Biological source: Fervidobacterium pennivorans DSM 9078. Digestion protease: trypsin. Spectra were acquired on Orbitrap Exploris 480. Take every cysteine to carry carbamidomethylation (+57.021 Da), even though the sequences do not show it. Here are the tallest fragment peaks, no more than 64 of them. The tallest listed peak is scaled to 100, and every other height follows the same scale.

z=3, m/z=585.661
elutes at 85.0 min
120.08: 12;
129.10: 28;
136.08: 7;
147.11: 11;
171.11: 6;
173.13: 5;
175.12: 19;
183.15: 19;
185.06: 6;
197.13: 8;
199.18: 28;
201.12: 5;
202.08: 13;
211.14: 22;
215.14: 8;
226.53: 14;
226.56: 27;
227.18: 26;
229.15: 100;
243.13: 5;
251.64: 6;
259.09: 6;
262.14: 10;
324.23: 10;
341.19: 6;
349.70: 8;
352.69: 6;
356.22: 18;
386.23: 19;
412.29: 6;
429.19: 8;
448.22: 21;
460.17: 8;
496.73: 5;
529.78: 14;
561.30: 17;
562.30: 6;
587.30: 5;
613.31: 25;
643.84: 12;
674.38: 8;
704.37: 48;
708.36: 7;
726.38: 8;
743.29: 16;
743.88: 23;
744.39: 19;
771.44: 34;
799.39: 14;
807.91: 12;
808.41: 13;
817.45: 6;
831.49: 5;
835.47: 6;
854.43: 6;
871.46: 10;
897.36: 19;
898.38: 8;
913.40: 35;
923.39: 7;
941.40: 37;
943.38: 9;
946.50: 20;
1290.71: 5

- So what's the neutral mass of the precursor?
  1753.961 Da = 3 × (m/z − 1.00728).

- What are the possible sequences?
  {"SNEEIKVALPLIWDK": "99%"}

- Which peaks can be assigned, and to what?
  147.11: y1
262.14: y2
448.22: y3
561.30: y4
674.38: y5
771.44: y6
386.23: y6^2
202.08: b2
460.17: b4
871.46: b8
129.10: y1-H2O
185.06: b2-NH3
854.43: b8-NH3

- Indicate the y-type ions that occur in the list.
  y1, y2, y3, y4, y5 and y6.

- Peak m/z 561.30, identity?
  m/z 561.30 represents y4, namely the last 4 residues (IWDK), charge 1+.